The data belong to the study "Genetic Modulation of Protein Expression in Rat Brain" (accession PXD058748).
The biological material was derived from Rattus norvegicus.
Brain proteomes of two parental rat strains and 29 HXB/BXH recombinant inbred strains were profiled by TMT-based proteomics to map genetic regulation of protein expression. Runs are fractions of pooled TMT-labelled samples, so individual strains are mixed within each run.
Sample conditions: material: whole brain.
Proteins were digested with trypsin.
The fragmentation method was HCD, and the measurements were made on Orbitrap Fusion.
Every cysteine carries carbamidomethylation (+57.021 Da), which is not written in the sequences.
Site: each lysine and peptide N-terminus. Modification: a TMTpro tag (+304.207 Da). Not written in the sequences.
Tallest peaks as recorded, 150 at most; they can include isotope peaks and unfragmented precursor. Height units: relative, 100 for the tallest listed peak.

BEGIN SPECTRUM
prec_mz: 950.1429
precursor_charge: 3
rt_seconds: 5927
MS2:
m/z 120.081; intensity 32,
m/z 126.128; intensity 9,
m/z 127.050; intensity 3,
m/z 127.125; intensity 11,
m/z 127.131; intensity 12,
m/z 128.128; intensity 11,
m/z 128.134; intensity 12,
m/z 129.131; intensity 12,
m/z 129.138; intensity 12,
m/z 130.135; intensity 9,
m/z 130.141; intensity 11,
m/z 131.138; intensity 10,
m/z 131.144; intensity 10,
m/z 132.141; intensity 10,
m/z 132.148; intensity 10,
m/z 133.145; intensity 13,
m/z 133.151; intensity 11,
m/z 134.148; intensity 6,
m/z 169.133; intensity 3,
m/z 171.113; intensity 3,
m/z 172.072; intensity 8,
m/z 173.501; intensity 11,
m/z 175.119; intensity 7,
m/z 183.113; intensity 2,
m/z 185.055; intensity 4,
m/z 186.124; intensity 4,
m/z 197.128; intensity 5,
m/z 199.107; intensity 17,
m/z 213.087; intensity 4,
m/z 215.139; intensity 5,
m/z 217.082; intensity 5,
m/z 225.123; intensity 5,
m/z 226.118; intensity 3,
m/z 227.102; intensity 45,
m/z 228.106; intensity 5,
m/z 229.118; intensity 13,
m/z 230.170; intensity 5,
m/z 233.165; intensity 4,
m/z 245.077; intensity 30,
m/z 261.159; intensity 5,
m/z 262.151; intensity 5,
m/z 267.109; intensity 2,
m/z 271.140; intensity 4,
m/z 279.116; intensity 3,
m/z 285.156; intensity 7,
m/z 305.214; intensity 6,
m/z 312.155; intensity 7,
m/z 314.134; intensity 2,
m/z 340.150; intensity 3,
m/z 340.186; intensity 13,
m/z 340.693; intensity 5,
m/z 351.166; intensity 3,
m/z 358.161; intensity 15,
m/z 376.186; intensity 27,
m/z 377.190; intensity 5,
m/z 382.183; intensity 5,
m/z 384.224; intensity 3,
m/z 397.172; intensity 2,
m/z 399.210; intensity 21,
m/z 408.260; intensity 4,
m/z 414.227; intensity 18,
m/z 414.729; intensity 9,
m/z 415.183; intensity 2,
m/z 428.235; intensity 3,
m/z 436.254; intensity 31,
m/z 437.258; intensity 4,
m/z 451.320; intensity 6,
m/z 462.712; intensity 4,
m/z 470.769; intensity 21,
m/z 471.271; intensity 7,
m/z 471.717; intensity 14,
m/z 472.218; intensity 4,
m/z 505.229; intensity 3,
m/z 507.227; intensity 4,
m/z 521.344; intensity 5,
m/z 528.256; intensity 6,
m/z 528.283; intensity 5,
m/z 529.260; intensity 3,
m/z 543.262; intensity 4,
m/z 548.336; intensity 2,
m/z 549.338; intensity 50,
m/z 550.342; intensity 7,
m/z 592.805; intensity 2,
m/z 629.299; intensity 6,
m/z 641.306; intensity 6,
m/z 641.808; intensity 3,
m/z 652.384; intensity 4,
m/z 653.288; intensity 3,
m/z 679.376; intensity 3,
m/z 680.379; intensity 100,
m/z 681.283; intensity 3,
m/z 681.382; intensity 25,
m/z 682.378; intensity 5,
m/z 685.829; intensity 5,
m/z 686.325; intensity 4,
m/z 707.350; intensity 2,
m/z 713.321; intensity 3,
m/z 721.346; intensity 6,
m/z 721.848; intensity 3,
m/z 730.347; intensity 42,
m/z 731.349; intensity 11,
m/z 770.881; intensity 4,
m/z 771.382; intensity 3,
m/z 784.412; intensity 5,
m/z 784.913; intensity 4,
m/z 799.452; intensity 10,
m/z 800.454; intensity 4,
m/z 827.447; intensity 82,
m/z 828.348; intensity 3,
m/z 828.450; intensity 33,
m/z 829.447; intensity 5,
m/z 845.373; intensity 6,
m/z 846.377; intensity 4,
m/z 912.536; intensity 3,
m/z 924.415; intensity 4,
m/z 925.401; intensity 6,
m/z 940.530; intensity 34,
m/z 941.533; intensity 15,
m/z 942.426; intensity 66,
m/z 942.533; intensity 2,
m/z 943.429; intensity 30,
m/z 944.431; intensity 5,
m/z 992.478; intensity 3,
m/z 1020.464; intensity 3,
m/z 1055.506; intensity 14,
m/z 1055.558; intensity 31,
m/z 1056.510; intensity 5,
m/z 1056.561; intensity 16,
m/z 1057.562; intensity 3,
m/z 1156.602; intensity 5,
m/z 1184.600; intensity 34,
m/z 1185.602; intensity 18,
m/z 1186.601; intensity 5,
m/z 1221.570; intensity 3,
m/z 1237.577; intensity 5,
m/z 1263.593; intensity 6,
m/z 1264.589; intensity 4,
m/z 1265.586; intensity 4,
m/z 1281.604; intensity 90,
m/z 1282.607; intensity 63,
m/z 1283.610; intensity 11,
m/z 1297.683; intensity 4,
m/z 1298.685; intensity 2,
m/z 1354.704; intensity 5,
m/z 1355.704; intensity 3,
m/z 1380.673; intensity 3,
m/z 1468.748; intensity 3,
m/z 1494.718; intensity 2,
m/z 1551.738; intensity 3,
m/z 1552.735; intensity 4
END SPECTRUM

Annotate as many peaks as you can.
175.12 [y1], 262.15 [y2], 399.21 [y3], 528.26 [y4], 629.30 [y5], 730.35 [y6], 845.37 [y7], 942.43 [y8], 471.72 [y8^2+], 1055.51 [y9], 1281.60 [y11], 641.31 [y11^2+], 1380.67 [y12], 1494.72 [y13], 1551.74 [y14], 436.25 [b1], 549.34 [b2], 680.38 [b3], 827.45 [b4], 940.53 [b5], 1055.56 [b6], 1184.60 [b7], 1297.68 [b8], 1354.70 [b9], 1468.75 [b10], 382.18 [y3-NH3], 713.32 [y6-NH3], 828.35 [y7-NH3], 924.42 [y8-H2O], 925.40 [y8-NH3], 462.71 [y8-H2O^2+], 1263.59 [y11-H2O], 408.26 [a1], 521.34 [a2], 652.38 [a3], 799.45 [a4], 912.54 [a5], 1156.60 [a7], 169.13 [VP-CO internal], 171.11 [LG internal], 172.07 [GN internal], 197.13 [VP internal], 199.11 [PE-CO internal], 213.09 [PD internal], 217.08 [DT internal], 227.10 [PE internal], 229.12 [LD internal], 233.17 [FL-CO internal], 245.08 [DE internal], 261.16 [FL internal], 267.11 [EH internal], 271.14 [GNV internal], 279.12 [MF internal], 285.16 [LGN internal], 314.13 [PDT internal], 340.15 [LDE-H2O internal], 340.19 [PEL internal], 358.16 [LDE internal], 376.19 [FLD internal], 384.22 [LGNV internal], 415.18 [DELG internal], 505.23 [FLDE internal], 507.23 [MFLD internal], 681.28 [PDTTEH internal], 120.08 [immonium F], 305.21 [intact tag], 126.13 [reporter ion], 127.13 [reporter ion], 127.13 [reporter ion], 128.13 [reporter ion], 128.13 [reporter ion], 129.13 [reporter ion], 129.14 [reporter ion], 130.14 [reporter ion], 130.14 [reporter ion], 131.14 [reporter ion], 131.14 [reporter ion], 132.14 [reporter ion], 132.15 [reporter ion], 133.15 [reporter ion], 133.15 [reporter ion], 134.15 [reporter ion], 228.11 [PE internal isotope], 377.19 [FLD internal isotope], 437.26 [b1 isotope], 472.22 [y8^2+ isotope], 529.26 [y4 isotope], 550.34 [b2 isotope], 641.81 [y11^2+ isotope], 681.38 [b3 isotope], 731.35 [y6 isotope], 800.45 [a4 isotope], 828.45 [b4 isotope], 829.45 [b4 2nd isotope], 846.38 [y7 isotope], 941.53 [b5 isotope], 942.53 [b5 2nd isotope], 943.43 [y8 isotope], 944.43 [y8 2nd isotope], 1056.51 [y9 isotope], 1056.56 [b6 isotope], 1057.56 [b6 2nd isotope], 1185.60 [b7 isotope], 1186.60 [b7 2nd isotope], 1264.59 [y11-H2O isotope], 1265.59 [y11-H2O 2nd isotope], 1282.61 [y11 isotope], 1283.61 [y11 2nd isotope], 1298.69 [b8 isotope], 1355.70 [b9 isotope], 1552.74 [y14 isotope]

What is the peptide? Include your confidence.
MIMFLDELGNVPELPDTTEHSR (high)

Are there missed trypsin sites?
Zero missed sites.

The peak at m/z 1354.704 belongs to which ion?
The peak at m/z 1354.704 is assigned to b9, which represents the first 9 residues (MIMFLDELG), charge 1+.